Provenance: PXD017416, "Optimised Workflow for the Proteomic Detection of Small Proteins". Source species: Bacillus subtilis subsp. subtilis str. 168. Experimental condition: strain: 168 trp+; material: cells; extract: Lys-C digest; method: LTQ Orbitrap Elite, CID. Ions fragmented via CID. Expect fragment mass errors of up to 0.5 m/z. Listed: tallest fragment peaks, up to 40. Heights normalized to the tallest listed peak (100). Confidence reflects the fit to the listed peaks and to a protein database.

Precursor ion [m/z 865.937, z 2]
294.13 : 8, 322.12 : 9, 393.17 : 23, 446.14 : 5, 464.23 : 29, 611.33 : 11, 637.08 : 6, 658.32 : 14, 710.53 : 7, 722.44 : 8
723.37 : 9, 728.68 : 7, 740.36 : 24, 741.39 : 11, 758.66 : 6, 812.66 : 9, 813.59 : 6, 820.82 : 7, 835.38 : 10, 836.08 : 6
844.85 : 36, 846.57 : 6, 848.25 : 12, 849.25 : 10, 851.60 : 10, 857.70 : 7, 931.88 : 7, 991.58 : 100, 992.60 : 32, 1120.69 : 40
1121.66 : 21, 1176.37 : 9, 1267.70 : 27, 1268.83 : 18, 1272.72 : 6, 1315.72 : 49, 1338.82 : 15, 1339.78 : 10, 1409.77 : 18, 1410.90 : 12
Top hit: (+57.02)-TYAAFEPALDYVVSK
Confidence in the match: 0.25
Alternatives: something unlisted - 0.75
Precursor neutral mass: 1729.859 Da
Assignments:
294.13 : 8 = a2, 322.12 : 9 = b2, 393.17 : 23 = b3, 446.14 : 5 = b4-18, 464.23 : 29 = b4, 611.33 : 11 = b5, 637.08 : 6 = ?, 658.32 : 14 = ?, 710.53 : 7 = y6, 722.44 : 8 = b6-18
723.37 : 9 = b6-17, 728.68 : 7 = ?, 740.36 : 24 = b6, 741.39 : 11 = b6 iso1, 758.66 : 6 = ?, 812.66 : 9 = ?, 813.59 : 6 = ?, 820.82 : 7 = ?, 835.38 : 10 = ?, 836.08 : 6 = ?
844.85 : 36 = ?, 846.57 : 6 = ?, 848.25 : 12 = ?, 849.25 : 10 = ?, 851.60 : 10 = ?, 857.70 : 7 = precursor-17^2, 931.88 : 7 = ?, 991.58 : 100 = y9, 992.60 : 32 = y9 iso1, 1120.69 : 40 = y10
1121.66 : 21 = y10 iso1, 1176.37 : 9 = ?, 1267.70 : 27 = y11, 1268.83 : 18 = y11 iso1, 1272.72 : 6 = ?, 1315.72 : 49 = ?, 1338.82 : 15 = y12, 1339.78 : 10 = y12 iso1, 1409.77 : 18 = y13, 1410.90 : 12 = y13 iso1